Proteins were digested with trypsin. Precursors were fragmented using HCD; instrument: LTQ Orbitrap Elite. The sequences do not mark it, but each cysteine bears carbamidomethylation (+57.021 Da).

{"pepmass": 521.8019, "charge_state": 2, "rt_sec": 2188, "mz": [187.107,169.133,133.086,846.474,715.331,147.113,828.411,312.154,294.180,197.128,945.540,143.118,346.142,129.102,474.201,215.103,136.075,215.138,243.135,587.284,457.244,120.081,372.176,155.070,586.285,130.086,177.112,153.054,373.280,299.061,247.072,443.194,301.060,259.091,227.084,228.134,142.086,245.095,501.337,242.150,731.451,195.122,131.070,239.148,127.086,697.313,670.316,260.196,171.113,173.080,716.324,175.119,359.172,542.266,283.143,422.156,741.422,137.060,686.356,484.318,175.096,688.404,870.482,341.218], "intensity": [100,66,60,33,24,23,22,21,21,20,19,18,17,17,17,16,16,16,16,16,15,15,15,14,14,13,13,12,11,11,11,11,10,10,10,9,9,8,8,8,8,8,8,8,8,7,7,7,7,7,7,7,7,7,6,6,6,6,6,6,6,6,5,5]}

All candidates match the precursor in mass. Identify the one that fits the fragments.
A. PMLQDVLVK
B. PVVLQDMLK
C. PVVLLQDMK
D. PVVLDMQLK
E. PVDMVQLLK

Chosen: E (PVDMVQLLK). Count the b and y ions that match: 2 for A, 5 for B, 4 for C, 5 for D and 12 for E.

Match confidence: almost certain
Annotation:
- 129.102: y1-H2O
- 130.086: y1-NH3
- 147.113: y1
- 169.133: a2
- 197.128: b2
- 260.196: y2
- 312.154: b3
- 341.218: internal-VQL
- 346.142: internal-VDM
- 359.172: internal-MVQ
- 373.280: y3
- 443.194: b4
- 474.201: internal-DMVQ
- 501.337: y4
- 542.266: b5
- 670.316: b6
- 731.451: y6
- 846.474: y7
- 945.540: y8